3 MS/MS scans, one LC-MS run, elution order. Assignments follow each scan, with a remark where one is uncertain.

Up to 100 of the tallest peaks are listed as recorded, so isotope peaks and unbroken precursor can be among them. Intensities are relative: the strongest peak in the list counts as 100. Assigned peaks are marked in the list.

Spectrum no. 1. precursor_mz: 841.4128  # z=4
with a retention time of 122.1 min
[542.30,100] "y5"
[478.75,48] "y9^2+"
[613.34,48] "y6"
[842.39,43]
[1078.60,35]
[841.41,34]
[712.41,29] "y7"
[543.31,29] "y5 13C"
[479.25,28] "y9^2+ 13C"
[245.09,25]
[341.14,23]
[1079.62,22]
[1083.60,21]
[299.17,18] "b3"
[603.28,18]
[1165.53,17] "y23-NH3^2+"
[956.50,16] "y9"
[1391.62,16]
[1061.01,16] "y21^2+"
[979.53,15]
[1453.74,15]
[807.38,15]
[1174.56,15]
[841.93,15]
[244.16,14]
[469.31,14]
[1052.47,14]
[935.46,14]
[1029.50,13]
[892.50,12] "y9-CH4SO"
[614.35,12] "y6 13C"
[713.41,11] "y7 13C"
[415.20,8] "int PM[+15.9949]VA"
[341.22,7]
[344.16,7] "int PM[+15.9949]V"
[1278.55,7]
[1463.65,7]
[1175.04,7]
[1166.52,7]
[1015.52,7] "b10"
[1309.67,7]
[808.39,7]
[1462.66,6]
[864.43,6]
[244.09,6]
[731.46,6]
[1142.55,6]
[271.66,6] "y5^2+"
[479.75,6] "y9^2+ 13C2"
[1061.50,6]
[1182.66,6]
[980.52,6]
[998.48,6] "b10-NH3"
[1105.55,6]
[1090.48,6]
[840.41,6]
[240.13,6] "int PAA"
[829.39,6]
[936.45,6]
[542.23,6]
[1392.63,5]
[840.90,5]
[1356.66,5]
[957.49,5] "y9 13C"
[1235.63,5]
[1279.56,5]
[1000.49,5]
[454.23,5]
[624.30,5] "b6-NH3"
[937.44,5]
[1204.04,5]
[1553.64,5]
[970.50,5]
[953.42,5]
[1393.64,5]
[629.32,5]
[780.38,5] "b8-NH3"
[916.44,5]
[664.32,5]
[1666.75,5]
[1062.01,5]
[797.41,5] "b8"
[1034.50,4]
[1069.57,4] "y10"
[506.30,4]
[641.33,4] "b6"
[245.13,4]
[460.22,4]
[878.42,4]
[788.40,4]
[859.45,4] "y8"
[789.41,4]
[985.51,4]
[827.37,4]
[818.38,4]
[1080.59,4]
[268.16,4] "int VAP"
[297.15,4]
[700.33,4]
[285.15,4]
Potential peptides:
- VQALNDVGFAPEPAAVMGHSGEDLPM[+15.9949]VAPGNVR picked at isotope +1 (fairly high, 90%)
Molecular formula: C145H229N41O47S2
Cleavages seen: 11 of 32

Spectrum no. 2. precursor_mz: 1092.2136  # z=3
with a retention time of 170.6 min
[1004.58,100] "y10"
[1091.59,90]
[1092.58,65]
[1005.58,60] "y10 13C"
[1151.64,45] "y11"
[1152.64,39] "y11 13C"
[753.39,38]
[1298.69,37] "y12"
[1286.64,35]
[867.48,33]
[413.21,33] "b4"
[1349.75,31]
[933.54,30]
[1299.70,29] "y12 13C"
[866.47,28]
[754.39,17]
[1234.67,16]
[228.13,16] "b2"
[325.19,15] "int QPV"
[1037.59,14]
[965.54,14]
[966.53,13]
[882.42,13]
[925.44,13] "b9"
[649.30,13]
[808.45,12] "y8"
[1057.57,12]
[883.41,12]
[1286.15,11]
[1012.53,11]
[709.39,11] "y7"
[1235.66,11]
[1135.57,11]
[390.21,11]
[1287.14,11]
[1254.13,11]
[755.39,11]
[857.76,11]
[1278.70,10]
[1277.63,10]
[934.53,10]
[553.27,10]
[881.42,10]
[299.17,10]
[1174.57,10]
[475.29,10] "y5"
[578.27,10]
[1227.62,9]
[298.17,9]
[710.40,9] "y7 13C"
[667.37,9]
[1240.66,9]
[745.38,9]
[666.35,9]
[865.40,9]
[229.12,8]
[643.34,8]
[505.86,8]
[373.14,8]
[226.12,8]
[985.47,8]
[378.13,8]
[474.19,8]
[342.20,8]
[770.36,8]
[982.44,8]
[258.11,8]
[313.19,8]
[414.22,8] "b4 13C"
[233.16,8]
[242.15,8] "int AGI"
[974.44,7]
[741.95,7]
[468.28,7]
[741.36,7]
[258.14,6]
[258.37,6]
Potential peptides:
- INGQPVQGMFENFN[+0.9840]IDGLFFPVVSFSAGIK picked at isotope +1 (low, 50%)
- INGQPVQGMFEN[+0.9840]FNIDGLFFPVVSFSAGIK picked at isotope +1 (very low, 35%)

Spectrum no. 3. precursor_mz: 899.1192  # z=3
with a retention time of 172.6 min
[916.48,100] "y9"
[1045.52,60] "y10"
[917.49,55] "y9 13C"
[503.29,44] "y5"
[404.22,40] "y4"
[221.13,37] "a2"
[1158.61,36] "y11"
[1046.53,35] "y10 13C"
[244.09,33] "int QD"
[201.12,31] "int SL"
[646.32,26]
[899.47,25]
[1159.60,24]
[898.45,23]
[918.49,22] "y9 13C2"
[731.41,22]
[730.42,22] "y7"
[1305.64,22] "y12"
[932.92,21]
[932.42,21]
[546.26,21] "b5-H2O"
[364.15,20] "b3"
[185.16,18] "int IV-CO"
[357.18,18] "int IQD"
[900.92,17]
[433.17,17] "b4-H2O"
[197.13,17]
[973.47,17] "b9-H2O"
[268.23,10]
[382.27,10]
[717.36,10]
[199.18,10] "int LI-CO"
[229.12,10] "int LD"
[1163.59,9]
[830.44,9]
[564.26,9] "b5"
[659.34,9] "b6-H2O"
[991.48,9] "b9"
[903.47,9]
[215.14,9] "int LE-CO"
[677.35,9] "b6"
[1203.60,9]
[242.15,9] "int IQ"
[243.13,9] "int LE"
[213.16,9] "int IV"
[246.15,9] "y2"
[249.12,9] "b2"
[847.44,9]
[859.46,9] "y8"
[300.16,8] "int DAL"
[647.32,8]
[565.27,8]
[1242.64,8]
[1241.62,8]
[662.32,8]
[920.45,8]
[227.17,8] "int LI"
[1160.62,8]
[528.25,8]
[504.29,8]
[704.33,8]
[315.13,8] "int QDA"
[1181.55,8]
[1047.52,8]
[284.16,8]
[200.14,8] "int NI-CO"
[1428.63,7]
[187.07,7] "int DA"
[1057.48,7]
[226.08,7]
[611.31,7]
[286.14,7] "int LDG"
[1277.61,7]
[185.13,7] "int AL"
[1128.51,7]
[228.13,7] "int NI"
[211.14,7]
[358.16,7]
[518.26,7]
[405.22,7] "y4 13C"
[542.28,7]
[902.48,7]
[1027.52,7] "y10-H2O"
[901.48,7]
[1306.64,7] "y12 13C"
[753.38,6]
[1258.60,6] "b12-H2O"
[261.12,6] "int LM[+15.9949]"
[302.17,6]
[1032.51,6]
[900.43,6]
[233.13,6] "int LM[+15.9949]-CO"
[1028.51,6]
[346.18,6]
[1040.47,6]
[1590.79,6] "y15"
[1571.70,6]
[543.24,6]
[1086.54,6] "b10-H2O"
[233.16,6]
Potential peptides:
- TFDSLIQDALDGLM[+15.9949]LEGENIVSAAR picked at isotope +1 (high, 99%)
Molecular formula: C115H188N30O42S
Cleavages seen: 15 of 24

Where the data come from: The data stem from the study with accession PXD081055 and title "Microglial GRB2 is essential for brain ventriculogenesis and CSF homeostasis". organism=Mus musculus. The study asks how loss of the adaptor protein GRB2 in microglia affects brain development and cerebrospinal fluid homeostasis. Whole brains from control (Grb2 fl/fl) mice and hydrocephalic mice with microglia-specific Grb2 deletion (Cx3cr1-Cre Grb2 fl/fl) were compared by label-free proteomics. Recorded for this sample: material: whole brain; genotype: wild type (Grb2 fl/fl control). Digestion: trypsin. Measured on Q Exactive Plus (HCD).